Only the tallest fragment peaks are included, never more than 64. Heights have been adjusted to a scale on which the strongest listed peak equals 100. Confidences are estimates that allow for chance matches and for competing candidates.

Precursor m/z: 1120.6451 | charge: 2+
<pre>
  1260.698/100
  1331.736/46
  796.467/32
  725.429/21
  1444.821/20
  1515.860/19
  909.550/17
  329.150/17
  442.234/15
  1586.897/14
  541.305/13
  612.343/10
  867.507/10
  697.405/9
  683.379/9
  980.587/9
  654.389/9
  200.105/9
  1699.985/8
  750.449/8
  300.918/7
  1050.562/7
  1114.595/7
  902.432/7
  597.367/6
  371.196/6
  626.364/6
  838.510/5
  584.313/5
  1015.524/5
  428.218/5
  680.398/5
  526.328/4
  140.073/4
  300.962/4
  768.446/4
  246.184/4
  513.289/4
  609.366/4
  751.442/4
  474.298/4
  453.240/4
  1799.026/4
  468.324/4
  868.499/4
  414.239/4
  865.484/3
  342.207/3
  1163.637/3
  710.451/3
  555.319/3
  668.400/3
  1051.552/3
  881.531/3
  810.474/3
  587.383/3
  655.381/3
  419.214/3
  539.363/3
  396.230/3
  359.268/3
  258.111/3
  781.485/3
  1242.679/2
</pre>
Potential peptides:
#1 AQEIVLAALAPLGQDYLDIVK (99%)
Modifications: none; Calculated monoisotopic mass: 2239.2464 Da; Precursor error: +13.1 ppm; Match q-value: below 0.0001; Protein match: Oligopeptidase F (pepF, A0AB35FY78); Location: 319-339; Taxon: Leuconostoc gelidum; Measured neutral mass: 2239.276 Da
Marked peaks:
200.105	b2
246.184	y2
258.111	QE internal
329.150	b3
342.207	EIV internal
359.268	y3
371.196	QEI internal
396.230	PLGQ internal
414.239	a4
442.234	b4
474.298	y4
541.305	b5
587.383	y5
654.389	b6
725.429	b7
750.449	y6
796.467	b8
865.484	y7
909.550	b9
980.587	b10
1050.562	y9
1163.637	y10
1242.679	y11-H2O
1260.698	y11
1331.736	y12
1444.821	y13
1515.860	y14
1586.897	y15
1699.985	y16

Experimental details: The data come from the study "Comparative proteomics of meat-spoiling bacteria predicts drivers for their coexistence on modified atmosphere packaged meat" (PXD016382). Experimental condition: material: bacterial cells; medium: meat simulation medium; time: exponential growth phase. Proteins were subjected to digestion with trypsin. The instrument was Q Exactive HF-X, and the fragmentation method was HCD.